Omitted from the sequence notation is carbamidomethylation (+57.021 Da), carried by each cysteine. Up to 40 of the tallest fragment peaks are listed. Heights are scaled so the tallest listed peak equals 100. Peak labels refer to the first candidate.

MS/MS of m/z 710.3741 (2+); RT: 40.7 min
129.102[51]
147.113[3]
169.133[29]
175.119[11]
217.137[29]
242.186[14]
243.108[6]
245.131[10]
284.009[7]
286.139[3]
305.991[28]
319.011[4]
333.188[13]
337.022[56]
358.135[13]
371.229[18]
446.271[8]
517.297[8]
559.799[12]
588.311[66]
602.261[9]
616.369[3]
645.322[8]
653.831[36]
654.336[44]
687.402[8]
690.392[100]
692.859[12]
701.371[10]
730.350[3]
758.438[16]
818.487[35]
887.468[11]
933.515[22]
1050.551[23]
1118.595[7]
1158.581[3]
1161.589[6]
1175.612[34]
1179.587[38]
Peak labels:
m/z 175.119: y1
m/z 217.137: a2
m/z 243.108: internal GGQ
m/z 245.131: b2
m/z 333.188: y3
m/z 358.135: internal GGQD
m/z 446.271: y4
m/z 559.799: y10 2+
m/z 588.311: y11 2+
m/z 602.261: b6
m/z 645.322: y12-NH3 2+
m/z 653.831: y12 2+
m/z 654.336: y12 2+ M+1
m/z 690.392: y6
m/z 701.371: p-H2O 2+
m/z 730.350: b7
m/z 818.487: y7
m/z 933.515: y8
m/z 1118.595: y10
m/z 1158.581: y11-NH3
m/z 1175.612: y11
Match: LMGGQDKPFLSAR
Assignment confidence: 0.99
Modified residues: none
Formula: C62H102N18O18S
Error: -0.3 ppm
Intensity explained: 59%
Bonds covered: 9 of 12
From protein: Killer cell immunoglobulin-like receptor 3DL2 (KIR3DL2, P43630)
Position in protein: 22-34

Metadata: The biological material was derived from Homo sapiens. Precursors were fragmented using HCD.